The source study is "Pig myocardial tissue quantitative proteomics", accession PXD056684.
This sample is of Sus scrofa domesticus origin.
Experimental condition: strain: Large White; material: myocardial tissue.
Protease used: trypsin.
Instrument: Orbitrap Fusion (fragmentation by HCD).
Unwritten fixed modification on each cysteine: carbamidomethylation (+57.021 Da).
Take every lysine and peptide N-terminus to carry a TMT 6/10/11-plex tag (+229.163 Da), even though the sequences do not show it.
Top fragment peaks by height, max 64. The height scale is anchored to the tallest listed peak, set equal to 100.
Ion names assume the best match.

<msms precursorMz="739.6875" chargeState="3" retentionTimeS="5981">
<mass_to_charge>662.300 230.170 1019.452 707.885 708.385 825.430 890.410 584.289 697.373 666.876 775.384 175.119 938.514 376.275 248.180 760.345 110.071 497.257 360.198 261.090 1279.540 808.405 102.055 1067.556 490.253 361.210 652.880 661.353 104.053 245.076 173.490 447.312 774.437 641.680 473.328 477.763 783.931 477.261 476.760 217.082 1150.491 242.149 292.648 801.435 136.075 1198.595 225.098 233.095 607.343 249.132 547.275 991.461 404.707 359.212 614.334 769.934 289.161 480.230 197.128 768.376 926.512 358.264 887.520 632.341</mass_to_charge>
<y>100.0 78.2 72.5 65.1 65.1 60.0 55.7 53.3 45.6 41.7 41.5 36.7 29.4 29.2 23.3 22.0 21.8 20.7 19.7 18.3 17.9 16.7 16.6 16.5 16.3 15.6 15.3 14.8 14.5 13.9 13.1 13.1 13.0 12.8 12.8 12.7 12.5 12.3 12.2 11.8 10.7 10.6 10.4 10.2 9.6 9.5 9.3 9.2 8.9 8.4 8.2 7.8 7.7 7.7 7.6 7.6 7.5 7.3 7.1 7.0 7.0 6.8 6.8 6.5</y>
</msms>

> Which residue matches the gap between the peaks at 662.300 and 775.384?
Measured gap 113.084 versus residue mass 113.084: a match to leucine or isoleucine (L/I).

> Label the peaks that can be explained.
175.119 is y1; 289.161 is y2; 360.198 is y3; 497.257 is y4; 249.132 is y4(2+); 584.289 is y5; 292.648 is y5(2+); 697.373 is y6; 825.430 is y7; 938.514 is y8; 1067.556 is y9; 1198.595 is y10; 361.210 is b1; 490.253 is b2; 547.275 is b3; 662.300 is b4; 775.384 is b5; 890.410 is b6; 1019.452 is b7; 1150.491 is b8; 1279.540 is b9; 480.230 is y4-NH3; 808.405 is y7-NH3; 404.707 is y7-NH3(2+); 991.461 is a7; 217.082 is N[Deamidated]E-CO internal; 225.098 is SH internal; 233.095 is EM-CO internal; 242.149 is IQ internal; 245.076 is N[Deamidated]E internal; 261.090 is EM internal; 102.055 is immonium E; 104.053 is immonium M; 110.071 is immonium H; 230.170 is tag ion

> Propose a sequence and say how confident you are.
MEGDLN[Deamidated]EMEIQLSHANR 99%

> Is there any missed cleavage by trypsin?
No missed cleavages.

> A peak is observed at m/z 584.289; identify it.
The peak at m/z 584.289 belongs to y5, i.e. the last 5 residues (SHANR), charge 1+.